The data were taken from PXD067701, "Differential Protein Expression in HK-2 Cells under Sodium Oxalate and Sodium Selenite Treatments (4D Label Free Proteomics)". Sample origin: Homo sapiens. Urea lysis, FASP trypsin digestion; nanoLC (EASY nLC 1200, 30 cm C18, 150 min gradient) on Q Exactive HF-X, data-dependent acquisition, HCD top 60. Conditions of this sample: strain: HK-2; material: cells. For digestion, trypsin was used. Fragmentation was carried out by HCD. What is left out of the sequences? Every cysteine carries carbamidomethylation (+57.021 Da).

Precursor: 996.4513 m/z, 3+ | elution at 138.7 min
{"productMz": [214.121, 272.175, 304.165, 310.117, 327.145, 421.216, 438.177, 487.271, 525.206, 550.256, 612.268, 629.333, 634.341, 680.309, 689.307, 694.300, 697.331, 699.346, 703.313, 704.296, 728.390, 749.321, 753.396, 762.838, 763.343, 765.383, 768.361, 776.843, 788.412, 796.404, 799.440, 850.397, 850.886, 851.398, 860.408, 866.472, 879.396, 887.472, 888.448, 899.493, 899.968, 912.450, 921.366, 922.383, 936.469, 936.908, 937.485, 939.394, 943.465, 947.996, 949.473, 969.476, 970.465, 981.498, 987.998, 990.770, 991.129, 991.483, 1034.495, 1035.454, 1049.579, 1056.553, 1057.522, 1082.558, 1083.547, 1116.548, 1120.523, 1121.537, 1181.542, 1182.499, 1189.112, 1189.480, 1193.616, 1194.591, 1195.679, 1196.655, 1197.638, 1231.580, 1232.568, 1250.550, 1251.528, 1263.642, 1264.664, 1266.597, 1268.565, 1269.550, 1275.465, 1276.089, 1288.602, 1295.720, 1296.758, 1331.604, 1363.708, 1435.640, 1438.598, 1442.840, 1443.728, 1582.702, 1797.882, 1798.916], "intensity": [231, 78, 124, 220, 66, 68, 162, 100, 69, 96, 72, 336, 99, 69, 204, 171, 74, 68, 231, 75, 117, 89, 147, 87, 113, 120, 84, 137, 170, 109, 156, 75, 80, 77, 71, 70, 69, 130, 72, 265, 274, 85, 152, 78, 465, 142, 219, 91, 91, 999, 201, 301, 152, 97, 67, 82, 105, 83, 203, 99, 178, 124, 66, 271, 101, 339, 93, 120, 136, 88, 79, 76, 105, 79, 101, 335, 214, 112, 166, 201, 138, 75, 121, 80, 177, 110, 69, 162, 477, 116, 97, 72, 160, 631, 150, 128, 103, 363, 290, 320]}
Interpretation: DGHQSSHGDIFSHFFGDFGFMFGGTPR (99%)
Molecular formula: C136H179N37O39S
Monoisotopic mass: 2986.2882 Da
Matched intensity: 31%
Cleavages seen: 17 of 26
Protein match: DnaJ homolog subfamily B member 11 (DNAJB11, Q9UBS4)
Location: 96-122
Neutral mass: 2986.332 Da
Order taken from the database: D1-H3, S6-H7, G8-D9, I10-S12, G23-T25, P26-R27
Assignments:
mz,ion
272.18,y2+
487.27,y5+
634.34,y6+
765.38,y7+
912.45,y8+
969.48,y9+
1116.55,y10+
1231.58,y11+
1288.60,y12+
1435.64,y13+
1582.70,y14+
860.41,y15++
310.12,b3+
438.18,b4+
525.21,b5+
749.32,b7+
921.37,b9+
1268.57,b12+
703.31,b13++
776.84,b14++
550.26,y10-NH3++
851.40,y15-H2O++
1266.60,y23-H2O++
1250.55,b12-H2O+
1251.53,b12-NH3+
694.30,b13-H2O++
990.77,precursor-NH3+++